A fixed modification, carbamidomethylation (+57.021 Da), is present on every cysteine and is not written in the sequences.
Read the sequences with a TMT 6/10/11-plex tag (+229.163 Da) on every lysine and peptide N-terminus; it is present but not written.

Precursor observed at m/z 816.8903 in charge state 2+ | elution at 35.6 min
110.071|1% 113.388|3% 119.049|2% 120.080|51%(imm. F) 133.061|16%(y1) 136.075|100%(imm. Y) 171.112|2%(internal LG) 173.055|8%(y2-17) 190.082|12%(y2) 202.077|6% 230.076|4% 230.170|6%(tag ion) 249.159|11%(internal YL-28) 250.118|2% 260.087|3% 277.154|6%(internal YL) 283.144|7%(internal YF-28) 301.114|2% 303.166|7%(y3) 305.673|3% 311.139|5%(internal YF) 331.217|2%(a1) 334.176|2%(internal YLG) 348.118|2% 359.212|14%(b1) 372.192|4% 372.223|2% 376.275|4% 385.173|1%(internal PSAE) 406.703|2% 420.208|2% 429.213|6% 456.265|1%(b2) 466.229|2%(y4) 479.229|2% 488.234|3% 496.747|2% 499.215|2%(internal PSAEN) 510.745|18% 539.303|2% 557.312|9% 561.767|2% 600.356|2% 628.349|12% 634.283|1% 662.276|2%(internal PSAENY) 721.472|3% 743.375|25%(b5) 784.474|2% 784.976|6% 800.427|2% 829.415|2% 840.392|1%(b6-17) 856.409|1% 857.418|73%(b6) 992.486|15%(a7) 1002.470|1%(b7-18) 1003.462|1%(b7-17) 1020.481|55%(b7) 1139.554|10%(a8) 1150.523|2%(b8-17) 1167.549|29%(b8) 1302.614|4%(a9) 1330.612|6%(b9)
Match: EPSAENYFYLGN, almost certain
Monoisotopic mass: 1631.7670 Da
Error: -0.6 ppm
Matched intensity: 81%
Cleavages seen: 9 of 11
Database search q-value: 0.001
Measured neutral mass: 1631.766 Da
Peptide ends: one end was not made by the enzyme

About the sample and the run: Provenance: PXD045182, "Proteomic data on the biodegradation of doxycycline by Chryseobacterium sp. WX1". Sample origin: Chryseobacterium sp. P567. The sample: strain: WX1; material: cells; time: 24 h; medium: doxycycline degradation medium. Digestion: trypsin. Fragmentation by HCD; spectra measured on Orbitrap Exploris 480.